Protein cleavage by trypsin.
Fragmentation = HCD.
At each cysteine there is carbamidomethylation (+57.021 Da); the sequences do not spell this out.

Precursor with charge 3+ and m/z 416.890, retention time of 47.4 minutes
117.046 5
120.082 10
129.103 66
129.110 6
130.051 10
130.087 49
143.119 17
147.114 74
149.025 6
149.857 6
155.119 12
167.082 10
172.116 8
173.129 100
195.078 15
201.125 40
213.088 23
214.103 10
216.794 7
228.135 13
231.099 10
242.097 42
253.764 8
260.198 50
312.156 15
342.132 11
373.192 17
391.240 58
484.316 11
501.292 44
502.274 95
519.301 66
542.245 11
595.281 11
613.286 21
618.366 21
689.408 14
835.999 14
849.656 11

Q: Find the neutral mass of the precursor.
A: 1247.648 Da; that is (m/z − 1.00728) times 3.

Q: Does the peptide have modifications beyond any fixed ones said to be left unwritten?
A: No, there is none to report.

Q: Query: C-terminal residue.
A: Lysine, symbol K.

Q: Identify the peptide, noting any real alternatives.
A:
1) TVETEAVQMLK (0.99)

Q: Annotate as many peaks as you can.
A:
173.129	a2+
502.274	y4-NH3+
147.114	y1+
519.301	y4+
129.103	y1-H2O+
391.240	y3+
260.198	y2+
130.087	y1-NH3+
501.292	y4-H2O+
201.125	b2+
213.088	internal ET-H2O
618.366	y5+
613.286	b6-H2O+
373.192	internal QML
312.156	b3-H2O+
689.408	y6+
228.135	internal VQ
542.245	b5-H2O+
231.099	internal ET

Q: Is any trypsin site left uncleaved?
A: None present.